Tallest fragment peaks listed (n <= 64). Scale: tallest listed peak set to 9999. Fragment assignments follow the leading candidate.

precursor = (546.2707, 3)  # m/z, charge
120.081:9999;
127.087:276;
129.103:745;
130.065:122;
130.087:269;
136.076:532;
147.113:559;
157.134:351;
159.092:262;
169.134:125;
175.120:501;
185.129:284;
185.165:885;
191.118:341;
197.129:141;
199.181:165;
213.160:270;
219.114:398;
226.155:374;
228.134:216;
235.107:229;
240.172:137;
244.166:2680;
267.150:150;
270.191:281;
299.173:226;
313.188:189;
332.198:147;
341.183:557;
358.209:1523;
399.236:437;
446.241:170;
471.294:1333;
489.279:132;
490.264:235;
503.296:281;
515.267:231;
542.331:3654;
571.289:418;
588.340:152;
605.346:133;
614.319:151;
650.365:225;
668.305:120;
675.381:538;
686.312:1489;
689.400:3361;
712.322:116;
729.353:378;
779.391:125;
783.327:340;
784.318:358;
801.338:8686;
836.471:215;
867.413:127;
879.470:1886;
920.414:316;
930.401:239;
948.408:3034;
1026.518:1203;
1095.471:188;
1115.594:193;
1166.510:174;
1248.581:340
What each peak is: y1 +K 147.113 | y2 +P 244.166 | y3 +N 358.209 | y4 +I 471.294 | y5 +A 542.331 | y6 +F 689.400 | y7 +F 836.471 | b2 +RL 270.191 | b3 +E 399.236 | b5 +N(+0.98)G 571.289 | b6 +D 686.312 | b7 +D 801.338 | b8 +F 948.408 | b9 +F 1095.471 | b10 +A 1166.510 | y1-18 129.103 | y1-17 130.087 | y2-18 226.155 | y3-17 341.183 | b2-17^2 127.087 | b3-18^2 191.118 | b6-18 668.305 | b7-18 783.327 | b7-17 784.318 | b8-18 930.401 | a8 920.414 | int AI-28 157.134 | int AI 185.129 | int FA 219.114 | int IN 228.134 | int AIN 299.173 | int FAI 332.198 | int FAIN 446.241 | imm(F) 120.081
Top hit: RLEN(+0.98)GDDFFAINPK [95%]
Calculated monoisotopic mass: 1635.7893 Da | Matched intensity: 81% | Bonds covered: 11 of 13 | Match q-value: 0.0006 | Residues whose order the peaks leave open: R1-L2, N4-G5

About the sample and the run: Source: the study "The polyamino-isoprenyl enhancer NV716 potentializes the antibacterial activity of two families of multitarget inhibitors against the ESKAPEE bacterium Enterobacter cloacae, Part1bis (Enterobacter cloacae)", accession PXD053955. The sample comes from Enterobacter cloacae. Recorded for this sample: strain: ATCC 23355; material: cell lysate; extract: streptavidin enrichment of click-labelled proteins. Proteins were digested with trypsin. Instrument for these spectra: Q Exactive Plus. Processing: isotope clusters collapsed and converted to charge 1; other peaks left as measured.